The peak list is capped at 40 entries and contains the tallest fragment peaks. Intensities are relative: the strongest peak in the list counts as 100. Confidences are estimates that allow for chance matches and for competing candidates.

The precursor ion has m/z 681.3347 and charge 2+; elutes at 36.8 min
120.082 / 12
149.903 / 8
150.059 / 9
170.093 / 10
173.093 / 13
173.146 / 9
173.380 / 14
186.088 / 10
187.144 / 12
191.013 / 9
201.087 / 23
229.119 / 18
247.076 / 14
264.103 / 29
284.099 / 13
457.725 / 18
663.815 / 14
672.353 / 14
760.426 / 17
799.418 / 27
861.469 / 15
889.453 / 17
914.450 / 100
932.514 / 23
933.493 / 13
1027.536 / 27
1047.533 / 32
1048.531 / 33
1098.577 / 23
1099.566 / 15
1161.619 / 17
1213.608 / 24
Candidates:
  LDLKDDVDLANM (99%)
Chemical formula: C57H96N14O22S | Calculated mass: 1360.6544 Da | Precursor error: +0.3 ppm | Bond coverage: 6 of 11 | Neutral mass: 1360.655 Da | Order not fixed by the main ion series: L1-D2, L3-V7
Annotated peaks: 150.06 = y1, 186.09 = internal AN, 229.12 = b2, 247.08 = y2-NH3, 264.10 = y2, 457.73 = b8++, 799.42 = b7, 914.45 = b8, 1027.54 = b9, 1098.58 = b10

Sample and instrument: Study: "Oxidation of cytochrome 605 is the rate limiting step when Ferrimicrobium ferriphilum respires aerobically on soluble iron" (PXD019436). Sample species: Ferrimicrobium acidiphilum DSM 19497. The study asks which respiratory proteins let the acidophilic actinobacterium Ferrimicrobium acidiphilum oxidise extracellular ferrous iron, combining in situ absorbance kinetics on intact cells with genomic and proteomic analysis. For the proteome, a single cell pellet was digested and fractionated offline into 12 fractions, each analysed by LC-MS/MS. The sample: strain: DSM 19497; material: cells. Proteins were proteolysed with trypsin. Data were collected with HCD fragmentation on Orbitrap Fusion.